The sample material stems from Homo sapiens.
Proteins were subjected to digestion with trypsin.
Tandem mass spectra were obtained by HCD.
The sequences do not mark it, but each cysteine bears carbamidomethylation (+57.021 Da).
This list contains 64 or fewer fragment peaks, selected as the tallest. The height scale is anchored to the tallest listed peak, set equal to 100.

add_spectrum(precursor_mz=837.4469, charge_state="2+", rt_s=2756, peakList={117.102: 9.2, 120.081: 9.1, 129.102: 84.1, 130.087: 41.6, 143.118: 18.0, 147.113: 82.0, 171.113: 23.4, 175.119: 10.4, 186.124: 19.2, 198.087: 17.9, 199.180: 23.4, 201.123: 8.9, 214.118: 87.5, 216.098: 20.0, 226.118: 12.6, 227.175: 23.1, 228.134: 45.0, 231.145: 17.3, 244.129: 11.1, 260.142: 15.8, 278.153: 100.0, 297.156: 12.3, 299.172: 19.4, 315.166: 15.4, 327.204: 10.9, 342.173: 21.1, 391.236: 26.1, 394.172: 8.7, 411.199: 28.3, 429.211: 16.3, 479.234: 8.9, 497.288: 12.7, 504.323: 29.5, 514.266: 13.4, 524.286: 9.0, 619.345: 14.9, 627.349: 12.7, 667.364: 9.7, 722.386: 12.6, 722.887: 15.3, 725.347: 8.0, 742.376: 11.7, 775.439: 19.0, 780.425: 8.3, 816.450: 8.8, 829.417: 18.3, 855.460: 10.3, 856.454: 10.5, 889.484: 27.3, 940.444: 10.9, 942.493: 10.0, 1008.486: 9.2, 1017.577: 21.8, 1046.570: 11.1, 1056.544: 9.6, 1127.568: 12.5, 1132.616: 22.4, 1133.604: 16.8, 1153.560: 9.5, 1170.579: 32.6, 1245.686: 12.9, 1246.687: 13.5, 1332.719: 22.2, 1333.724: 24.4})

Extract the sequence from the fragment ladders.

The precursor m/z of 837.4469 at charge 2+ translates to a neutral mass of 1672.879 Da.

With water plus a proton (19.018) as the starting point, the y ladder from the C-terminus reads:
y1 147.113: +128.095 = K
y2 278.153: +131.040 = M
y3 391.236: +113.083 = L/I
y4 504.323: +113.087 = L/I
y5 619.345: +115.022 = D
y ion 775.439: +156.094 = a gap, perhaps R, or G + V
y ion 889.484: +114.045 = N
y ion 1017.577: +128.093 = K
y ion 1132.616: +115.039 = D
y ion 1245.686: +113.070 = L/I
y ion 1332.719: +87.033 = S
Delta mass, final y ion to intact peptide (MH+): 341.17 = a gap of unknown composition

Take a proton (1.007) as the start and read the b series from the N-terminus:
b2 214.118: +213.111 = a gap, perhaps G + R, or N + V
b3 342.173: +128.055 = Q
b4 429.211: +87.038 = S
b ion 1170.579: +741.368 = a gap of unknown composition

Combined: [213.111 Da]QSLDKN[156.094 Da]DLLMK. These steps give only the mass of each gap. L stands for leucine or isoleucine, which have the same mass.

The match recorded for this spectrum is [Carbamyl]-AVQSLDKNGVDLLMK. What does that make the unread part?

213.111 Da is [Carbamyl]-AV, whose residues add up to 213.111.
156.094 Da is GV, whose residues add up to 156.090.
The whole peptide comes to 1672.882 Da, against 1672.879 measured.

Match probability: 0.99
What each peak is:
| m/z | ion |
|---|---|
| 278.15 | y2 |
| 214.12 | b2 |
| 129.10 | y1-18 |
| 147.11 | y1 |
| 228.13 | internal VQ |
| 130.09 | y1-17 |
| 1170.58 | b11 |
| 504.32 | y4 |
| 411.20 | b4-18 |
| 889.48 | y8 |
| 391.24 | y3 |
| 1333.72 | y12 iso1 |
| 199.18 | internal LL-28 |
| 227.18 | internal LL |
| 1132.62 | y10 |
| 1332.72 | y12 |
| 1017.58 | y9 |
| 342.17 | b3 |
| 216.10 | internal QS |
| 186.12 | a2 |
| 775.44 | y7 |
| 198.09 | internal QS-18 |
| 429.21 | b4 |
| 260.14 | y2-18 |
| 315.17 | internal VQS |
| 722.89 | y13-17^2 iso1 |
| 619.35 | y5 |
| 1246.69 | y11 iso1 |
| 1245.69 | y11 |
| 722.39 | y13-17^2 |
| 297.16 | internal VQS-18 |
| 244.13 | internal DK |
| 1153.56 | b11-17 |
| 524.29 | b5-18 |
| 201.12 | internal SL |
| 780.43 | y14^2 |